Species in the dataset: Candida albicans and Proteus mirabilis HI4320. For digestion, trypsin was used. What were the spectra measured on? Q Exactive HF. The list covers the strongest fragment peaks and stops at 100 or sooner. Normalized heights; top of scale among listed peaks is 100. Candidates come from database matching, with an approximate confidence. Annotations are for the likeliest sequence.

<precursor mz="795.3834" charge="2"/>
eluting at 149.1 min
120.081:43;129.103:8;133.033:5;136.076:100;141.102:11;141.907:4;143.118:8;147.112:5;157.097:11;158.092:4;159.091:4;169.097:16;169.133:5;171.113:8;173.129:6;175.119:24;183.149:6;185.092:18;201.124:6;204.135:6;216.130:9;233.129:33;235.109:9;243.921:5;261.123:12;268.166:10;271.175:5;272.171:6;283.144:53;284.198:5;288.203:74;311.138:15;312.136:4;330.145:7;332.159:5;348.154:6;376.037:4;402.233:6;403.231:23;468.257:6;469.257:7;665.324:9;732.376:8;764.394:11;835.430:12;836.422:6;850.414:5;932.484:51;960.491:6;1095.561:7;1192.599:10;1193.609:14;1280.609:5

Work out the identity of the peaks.
175.119,y1
288.203,y2
403.231,y3
665.324,y5
764.394,y6
835.430,y7
932.484,y8
1192.599,y10
311.138,b2
158.092,y1-NH3
271.175,y2-NH3
283.144,a2
141.102,PA-CO internal
143.118,AV-CO internal
157.097,SP-CO internal
169.097,PA internal
171.113,AV internal
185.092,SP internal
233.129,PY-CO internal
235.109,FS internal
261.123,PY internal
268.166,PAV internal
330.145,SPY-H2O internal
332.159,FSP internal
348.154,SPY internal
120.081,Imm-F
136.076,Imm-Y
1193.609,y10 13C

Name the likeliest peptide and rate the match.
YFSPYPAVFDDLR - 99%